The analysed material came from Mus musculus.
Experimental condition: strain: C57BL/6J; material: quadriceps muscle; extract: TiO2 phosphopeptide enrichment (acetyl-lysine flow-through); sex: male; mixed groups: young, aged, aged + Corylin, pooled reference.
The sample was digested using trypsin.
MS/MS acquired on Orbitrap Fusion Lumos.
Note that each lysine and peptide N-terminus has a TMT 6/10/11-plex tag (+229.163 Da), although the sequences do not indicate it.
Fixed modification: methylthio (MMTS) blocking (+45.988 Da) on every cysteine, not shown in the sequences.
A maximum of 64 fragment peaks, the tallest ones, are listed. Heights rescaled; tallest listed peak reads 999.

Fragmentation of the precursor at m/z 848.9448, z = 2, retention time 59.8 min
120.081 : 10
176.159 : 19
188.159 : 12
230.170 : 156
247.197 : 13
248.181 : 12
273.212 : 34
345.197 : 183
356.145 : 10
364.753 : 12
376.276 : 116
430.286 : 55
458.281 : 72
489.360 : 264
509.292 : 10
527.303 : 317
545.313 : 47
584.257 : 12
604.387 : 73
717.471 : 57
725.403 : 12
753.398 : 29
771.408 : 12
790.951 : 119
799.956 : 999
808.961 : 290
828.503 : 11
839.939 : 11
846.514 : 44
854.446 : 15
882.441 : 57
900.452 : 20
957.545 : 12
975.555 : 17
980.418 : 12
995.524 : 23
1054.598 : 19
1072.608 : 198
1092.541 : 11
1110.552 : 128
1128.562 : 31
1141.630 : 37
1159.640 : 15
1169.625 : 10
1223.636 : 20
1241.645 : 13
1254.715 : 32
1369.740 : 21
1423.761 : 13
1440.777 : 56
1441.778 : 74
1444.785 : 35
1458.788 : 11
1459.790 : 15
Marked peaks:
376.276  y1
489.360  y2
604.387  y3
717.471  y4
846.514  y5
975.555  y6
1072.608  y7
345.197  b1
458.281  b2
980.418  b6
828.503  y5-H2O
957.545  y6-H2O
1054.598  y7-H2O
1141.630  y8-H3PO4
1254.715  y9-H3PO4
527.303  b3-H3PO4
753.398  b5-H3PO4
882.441  b6-H3PO4
995.524  b7-H3PO4
1110.552  b8-H3PO4
1223.636  b9-H3PO4
430.286  a2
799.956  parent-H3PO4++
839.939  parent-H2O++
356.145  int PEE
584.257  int PEEID
230.170  whole tag
Candidates:
#1 DIS[Phospho]PEEIDLK: 99%
Modifications: phosphorylation on S3
Chemical formula: C66[13C]8H124N13[15N]2O27P
Monoisotopic mass: 1695.8738 Da
Mass error: +0.7 ppm
Explained intensity: 76%
Cleavages seen: 9 of 9
From protein: Sorbin and SH3 domain-containing protein 1 (Sorbs1, Q62417)
Protein positions: 343-352
Protein's organism: Mus musculus